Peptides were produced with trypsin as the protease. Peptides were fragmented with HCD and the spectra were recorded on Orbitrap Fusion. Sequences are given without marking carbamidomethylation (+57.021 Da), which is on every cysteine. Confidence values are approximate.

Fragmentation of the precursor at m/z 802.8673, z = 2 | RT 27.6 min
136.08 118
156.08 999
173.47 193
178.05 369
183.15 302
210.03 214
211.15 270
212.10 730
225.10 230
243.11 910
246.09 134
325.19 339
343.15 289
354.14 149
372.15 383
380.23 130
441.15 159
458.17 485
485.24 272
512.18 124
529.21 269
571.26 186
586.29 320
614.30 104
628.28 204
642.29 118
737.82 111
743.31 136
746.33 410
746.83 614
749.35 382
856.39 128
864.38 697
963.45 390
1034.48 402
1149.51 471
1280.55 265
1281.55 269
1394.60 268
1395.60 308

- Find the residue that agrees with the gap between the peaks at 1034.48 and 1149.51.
  Observed 115.03, residue mass 115.03, matched to aspartate (D).

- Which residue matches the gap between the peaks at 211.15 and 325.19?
  The spacing comes out at 114.04. That corresponds to asparagine (N), residue mass 114.04.

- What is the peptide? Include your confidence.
  LPNMDAVDYTLESH
Estimated confidence: confident, 99%
Close rivals: none in contention

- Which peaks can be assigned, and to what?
  y1 = 156.08 | y2 = 243.11 | y3 = 372.15 | y4 = 485.24 | y5 = 586.29 | y6 = 749.35 | y7 = 864.38 | y8 = 963.45 | y9 = 1034.48 | y10 = 1149.51 | y11 = 1280.55 | y12 = 1394.60 | y13++ = 746.33 | b2 = 211.15 | b3 = 325.19 | b5 = 571.26 | b6 = 642.29 | b8 = 856.39 | y2-H2O = 225.10 | y3-H2O = 354.14 | a2 = 183.15 | a6 = 614.30 | internal PN = 212.10 | internal NM = 246.09 | internal PNM = 343.15 | internal PNMD = 458.17 | internal PNMDA = 529.21 | internal PNMDAV = 628.28 | imm(Y) = 136.08 | y13++ M+1 = 746.83 | y11 M+1 = 1281.55 | y12 M+1 = 1395.60

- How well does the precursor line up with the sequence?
  The expected m/z is 802.8667, making the error +0.8 ppm.

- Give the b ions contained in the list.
  b2, b3, b5, b6 and b8.

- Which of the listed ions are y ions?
  y1, y2, y3, y4, y5, y6, y7, y8, y9, y10, y11, y12 and y13.

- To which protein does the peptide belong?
  Putative outer membrane protein (OMP) (KSMBR1_1628, Q1PZX1, Kuenenia stuttgartiensis), residues 359 to 372; it is shared, with other genes numbering 1.